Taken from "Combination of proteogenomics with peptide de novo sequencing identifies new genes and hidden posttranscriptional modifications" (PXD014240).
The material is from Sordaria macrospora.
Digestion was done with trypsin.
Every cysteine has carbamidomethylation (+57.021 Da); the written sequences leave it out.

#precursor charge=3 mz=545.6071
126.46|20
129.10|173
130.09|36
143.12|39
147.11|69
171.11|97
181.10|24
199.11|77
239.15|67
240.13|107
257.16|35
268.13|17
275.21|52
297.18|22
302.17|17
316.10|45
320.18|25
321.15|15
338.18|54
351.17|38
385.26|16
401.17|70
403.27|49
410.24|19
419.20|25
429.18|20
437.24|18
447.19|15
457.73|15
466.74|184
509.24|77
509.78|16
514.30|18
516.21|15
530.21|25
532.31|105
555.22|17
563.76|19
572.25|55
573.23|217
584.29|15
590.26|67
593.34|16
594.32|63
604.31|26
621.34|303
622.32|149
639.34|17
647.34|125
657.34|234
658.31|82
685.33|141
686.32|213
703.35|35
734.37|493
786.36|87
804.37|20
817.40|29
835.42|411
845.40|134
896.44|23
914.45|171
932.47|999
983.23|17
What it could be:
#1 QKEM[+15.9949]GLPTSDEQKK (0.99)
Explained intensity: 71%
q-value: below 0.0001
Source protein: Nuclear movement protein nudC (SMACR_05775, A0A8S8ZL94)
Residues: 157-170
Residues whose order the peaks leave open: Q1-K2, E3-G5
Fragment annotation: y1 (147.11); y2 (275.21); y3 (403.27); y4 (532.31); y5 (647.34); y6 (734.37); y7 (835.42); y8 (932.47); y8++ (466.74); b2 (257.16); b5 (590.26); b6 (703.35); y1-H2O (129.10); y1-NH3 (130.09); y3-H2O (385.26); y4-H2O (514.30); y7-H2O (817.40); y8-H2O (914.45); y8-H2O++ (457.73); b2-H2O (239.15); b2-NH3 (240.13); b4-NH3 (516.21); b5-H2O (572.25); b5-NH3 (573.23); b6-CH4SO (639.34); b6-H2O (685.33); b6-NH3 (686.32); internal-GL-CO (143.12); internal-GL (171.11); internal-PT-H2O (181.10); internal-PT (199.11); internal-EM[+15.9949]GL (447.19); internal-PTSDE (530.21)